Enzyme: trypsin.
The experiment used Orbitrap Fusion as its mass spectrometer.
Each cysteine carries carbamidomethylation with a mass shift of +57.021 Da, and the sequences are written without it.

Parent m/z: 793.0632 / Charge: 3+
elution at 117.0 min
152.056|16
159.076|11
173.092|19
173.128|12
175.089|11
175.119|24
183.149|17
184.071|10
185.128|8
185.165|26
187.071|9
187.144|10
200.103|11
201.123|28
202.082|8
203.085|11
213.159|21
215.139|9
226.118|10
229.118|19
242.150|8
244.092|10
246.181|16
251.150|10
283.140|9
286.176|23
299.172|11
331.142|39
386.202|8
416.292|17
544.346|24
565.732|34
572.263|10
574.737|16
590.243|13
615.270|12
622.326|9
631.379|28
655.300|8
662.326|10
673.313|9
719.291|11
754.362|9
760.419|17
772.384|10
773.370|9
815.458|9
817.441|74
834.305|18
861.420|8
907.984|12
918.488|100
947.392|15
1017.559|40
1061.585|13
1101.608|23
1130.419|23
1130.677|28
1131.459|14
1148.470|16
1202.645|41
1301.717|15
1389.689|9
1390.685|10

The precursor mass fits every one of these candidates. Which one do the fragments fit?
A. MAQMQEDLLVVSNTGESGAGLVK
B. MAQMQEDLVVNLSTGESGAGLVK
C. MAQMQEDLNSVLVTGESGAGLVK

C = MAQMQEDLNSVLVTGESGAGLVK. Ion matches (b and y): 13 for A, 13 for B and 15 for C.

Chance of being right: 0.99
Annotated peaks: 159.076 = TG internal; 173.128 = VT-CO internal; 175.089 = a2; 184.071 = NS-H2O internal; 185.165 = VL-CO internal; 187.071 = GE internal; 200.103 = AQ internal; 201.123 = VT internal; 202.082 = NS internal; 203.085 = b2; 213.159 = VL internal; 229.118 = DL internal; 242.150 = AGL internal; 246.181 = y2; 299.172 = GAGL internal; 331.142 = b3; 416.292 = y4; 544.346 = y6; 590.243 = b5; 631.379 = y7; 719.291 = b6; 760.419 = y8; 817.441 = y9; 834.305 = b7; 918.488 = y10; 947.392 = b8; 1017.559 = y11; 1148.470 = b10